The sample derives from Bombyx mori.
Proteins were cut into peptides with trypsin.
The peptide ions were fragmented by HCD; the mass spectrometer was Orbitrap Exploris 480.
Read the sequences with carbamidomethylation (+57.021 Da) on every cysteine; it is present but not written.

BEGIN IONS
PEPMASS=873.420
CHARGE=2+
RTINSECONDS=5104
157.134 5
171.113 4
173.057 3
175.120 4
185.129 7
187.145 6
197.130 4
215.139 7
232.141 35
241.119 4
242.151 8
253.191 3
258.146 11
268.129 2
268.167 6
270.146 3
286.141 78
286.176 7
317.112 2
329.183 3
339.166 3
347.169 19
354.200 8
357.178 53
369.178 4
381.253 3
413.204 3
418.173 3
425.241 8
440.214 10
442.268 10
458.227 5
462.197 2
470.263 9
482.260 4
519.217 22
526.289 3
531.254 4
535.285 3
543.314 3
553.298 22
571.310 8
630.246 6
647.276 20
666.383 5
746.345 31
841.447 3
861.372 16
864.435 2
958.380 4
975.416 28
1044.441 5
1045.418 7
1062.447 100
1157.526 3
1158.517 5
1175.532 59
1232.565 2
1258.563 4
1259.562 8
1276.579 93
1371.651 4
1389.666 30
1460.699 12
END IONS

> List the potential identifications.
- DGLALTLSNDVQGDDGR	very high, 99%

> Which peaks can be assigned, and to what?
LA-CO internal 157.134; GL internal 171.113; b2+ 173.057; y1+ 175.120; LA internal 185.129; LT-CO internal 187.145; LT-H2O internal 197.130; LT internal 215.139; y2+ 232.141; GLA internal 242.151; a3+ 258.146; b3-H2O+ 268.129; ALT-H2O internal 268.167; b3+ 286.141; ALT internal 286.176; SND internal 317.112; a4+ 329.183; b4-H2O+ 339.166; y3+ 347.169; b4+ 357.178; a5+ 442.268; y4+ 462.197; b5+ 470.263; y5+ 519.217; a6+ 543.314; b6-H2O+ 553.298; b6+ 571.310; y6-NH3+ 630.246; y6+ 647.276; b7-H2O+ 666.383; y7+ 746.345; y8+ 861.372; y9+ 975.416; y10-H2O+ 1044.441; y10-NH3+ 1045.418; y10+ 1062.447; y11-H2O+ 1157.526; y11+ 1175.532; y12-H2O+ 1258.563; y12-NH3+ 1259.562; y12+ 1276.579; y13-H2O+ 1371.651; y13+ 1389.666; y14+ 1460.699

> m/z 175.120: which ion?
m/z: 175.120 | Ion: y1+ | Description: the last residue (R), charge 1+

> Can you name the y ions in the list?
y1, y2, y3, y4, y5, y6, y7, y8, y9, y10, y11, y12, y13 and y14.

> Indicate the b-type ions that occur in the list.
b2, b3, b4, b5 and b6.